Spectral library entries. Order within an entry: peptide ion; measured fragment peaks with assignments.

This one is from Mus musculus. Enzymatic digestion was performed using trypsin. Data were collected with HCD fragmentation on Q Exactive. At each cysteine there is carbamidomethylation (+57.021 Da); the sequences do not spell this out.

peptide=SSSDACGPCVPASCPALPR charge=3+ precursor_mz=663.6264
968.498 = 100 y9
553.345 = 64 y5
800.409 = 36 y7
169.097 = 20 int PA
141.102 = 19 int PA-CO
871.445 = 17 y8
484.752 = 16 y9++
272.172 = 15 y2
136.075 = 13
133.043 = 12 imm. C(cam)
315.111 = 12 int CGP
713.372 = 12 y6
831.290 = 9
608.197 = 8 b6
224.101 = 8
255.145 = 7 y2-NH3
256.127 = 7 int PAS
175.119 = 7 y1
1021.367 = 7 b10
258.090 = 7 int PC
456.291 = 7 y4
175.071 = 6 b2
922.307 = 6 b9
277.176 = 6 y5++
238.119 = 6 int PAS-H2O
398.149 = 6
384.133 = 5
147.076 = 5 a2
155.081 = 5 int GP
448.166 = 5 b5
416.158 = 5 int PASC
430.157 = 5 b5-H2O
546.214 = 5
323.173 = 4
377.130 = 4 b4
332.139 = 4
248.069 = 4 int SC
172.107 = 4
590.188 = 4 b6-H2O
950.486 = 4 y9-H2O
385.257 = 4 y3
697.331 = 4
475.145 = 4 int CGPC
904.294 = 4 b9-H2O
714.384 = 3
1157.632 = 3
1067.564 = 3 y10
483.202 = 3
779.299 = 3
386.187 = 3
359.120 = 3 b4-H2O
388.166 = 3
143.117 = 3
476.248 = 3 y9-H2O++ isotope
930.354 = 3
475.747 = 3 y9-H2O++
295.175 = 3
574.214 = 3
414.181 = 3 int GPCV
357.158 = 3 int PCV
800.268 = 3
629.198 = 3
287.117 = 3
1972.936 = 3
ID confidence: very strong

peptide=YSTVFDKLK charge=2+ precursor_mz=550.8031
136.076 = 100 imm. Y
731.406 = 61
486.269 = 55
650.387 = 52 y5
660.365 = 44
445.240 = 40
147.113 = 38 y1
401.724 = 36
299.160 = 35
223.107 = 35 a2
417.246 = 34 y7-NH3++
490.258 = 33
352.188 = 31
937.538 = 31 y8
850.505 = 30 y7
802.437 = 30
545.339 = 28
130.086 = 24 y1-NH3
366.207 = 24
855.426 = 23
334.140 = 23 b3-H2O
281.149 = 22
749.457 = 21 y6
370.198 = 20
251.102 = 16 b2
889.475 = 16
173.128 = 15
244.165 = 14
246.181 = 14
388.293 = 14 y3
244.129 = 14
416.751 = 13 y7-H2O++
233.092 = 13 b2-H2O
316.130 = 12
391.199 = 12 int FDK
504.278 = 11
704.402 = 11
514.268 = 10
175.119 = 10
159.077 = 10
178.086 = 10
791.438 = 9
714.386 = 9
519.219 = 9
503.323 = 9 y4
201.123 = 8
656.331 = 8
271.164 = 8
585.301 = 8
469.276 = 8 y8++
143.118 = 7
184.133 = 7
632.374 = 7 y5-H2O
398.175 = 7
330.688 = 6
253.155 = 6
743.386 = 6
785.786 = 6
689.867 = 6
687.930 = 6
686.395 = 5
219.001 = 5
418.256 = 5
139.805 = 5
ID confidence: very strong

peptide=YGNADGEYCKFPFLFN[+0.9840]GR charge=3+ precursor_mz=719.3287
136.076 = 100 imm. Y
851.447 = 69 y7
232.141 = 54 y2
998.515 = 22 y8
335.136 = 21 b3
494.236 = 20 y4
347.168 = 18 y3
289.134 = 18 int CK
221.092 = 17 b2
754.392 = 16 y6
175.119 = 13 y1
850.459 = 13
607.323 = 12 y5
193.097 = 9 a2
217.134 = 9 int FP-CO
761.345 = 8
288.135 = 8
133.043 = 8 imm. C(cam)
785.384 = 7
389.220 = 7
158.093 = 7 y1-NH3
245.130 = 7 int FP
324.101 = 7 int YC
874.432 = 7
195.076 = 7
996.958 = 6 y17++
159.091 = 6
1973.914 = 6
818.390 = 6 y13++
216.098 = 6
159.076 = 6
406.170 = 6 b4
177.102 = 6
426.226 = 6 y7++
215.139 = 5
276.135 = 5
1150.606 = 5
1425.715 = 5
452.200 = 5 int YCK
1286.630 = 5 y10
1000.540 = 5
1021.532 = 5
777.365 = 5
508.207 = 5
1142.477 = 5
1194.639 = 5
148.076 = 5
157.134 = 5
465.159 = 5
1126.604 = 5 y9
1113.448 = 5
230.114 = 5
130.106 = 5
332.161 = 5
492.834 = 5
287.133 = 4
260.139 = 4
711.722 = 4
497.269 = 4
833.393 = 4
417.176 = 4
147.113 = 4
219.603 = 4
167.081 = 4
ID confidence: very strong